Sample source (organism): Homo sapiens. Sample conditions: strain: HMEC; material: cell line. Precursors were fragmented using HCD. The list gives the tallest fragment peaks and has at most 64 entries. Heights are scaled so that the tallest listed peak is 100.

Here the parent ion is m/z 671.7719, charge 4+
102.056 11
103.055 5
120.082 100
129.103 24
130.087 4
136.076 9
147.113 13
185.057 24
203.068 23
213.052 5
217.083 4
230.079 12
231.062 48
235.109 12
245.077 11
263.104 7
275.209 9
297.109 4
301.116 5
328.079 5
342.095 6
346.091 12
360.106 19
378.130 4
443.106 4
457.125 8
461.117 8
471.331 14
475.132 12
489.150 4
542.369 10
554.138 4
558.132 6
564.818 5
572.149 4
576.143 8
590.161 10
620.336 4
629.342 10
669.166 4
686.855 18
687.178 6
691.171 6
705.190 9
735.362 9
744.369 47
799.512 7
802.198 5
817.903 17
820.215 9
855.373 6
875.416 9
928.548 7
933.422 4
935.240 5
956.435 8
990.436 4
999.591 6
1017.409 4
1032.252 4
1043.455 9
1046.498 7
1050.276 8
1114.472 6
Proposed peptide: DDEDDDDDDFDDEEAEEKAPVKK - 0.99
Chemical formula: C108H158N26O54
Precursor mass error: +6.3 ppm
Matched intensity: 80%
Backbone bonds with an ion: 19 of 22
Protein: Nucleophosmin (NPM1, P06748)
Residues: 172-194
Taxon: Homo sapiens
Observed mass: 2683.058 Da
Explained peaks: 102.056 [immonium E]; 120.082 [immonium F]; 129.103 [y(1)-H2O]; 130.087 [y(1)-NH3]; 147.113 [y(1)]; 203.068 [a(2)]; 213.052 [b(2)-H2O]; 217.083 [internal DE-CO]; 231.062 [b(2)]; 235.109 [internal DF-CO]; 245.077 [internal DE]; 263.104 [internal DF]; 275.209 [y(2)]; 342.095 [b(3)-H2O]; 346.091 [internal DDD]; 360.106 [b(3)]; 378.130 [internal DDF]; 457.125 [b(4)-H2O]; 461.117 [internal DDDD]; 471.331 [y(4)]; 475.132 [b(4)]; 489.150 [internal DDEE]; 542.369 [y(5)]; 564.818 [y(10)(2+)]; 572.149 [b(5)-H2O]; 590.161 [b(5)]; 620.336 [y(11)-H2O(2+)]; 629.342 [y(11)(2+)]; 686.855 [y(12)(2+)]; 687.178 [b(6)-H2O]; 705.190 [b(6)]; 735.362 [y(13)-H2O(2+)]; 744.369 [y(13)(2+)]; 799.512 [y(7)]; 802.198 [b(7)-H2O]; 817.903 [y(14)(2+)]; 820.215 [b(7)]; 875.416 [y(15)(2+)]; 928.548 [y(8)]; 935.240 [b(8)]; 990.436 [y(17)(2+)]; 999.591 [y(9)]; 1032.252 [b(9)-H2O]; 1050.276 [b(9)]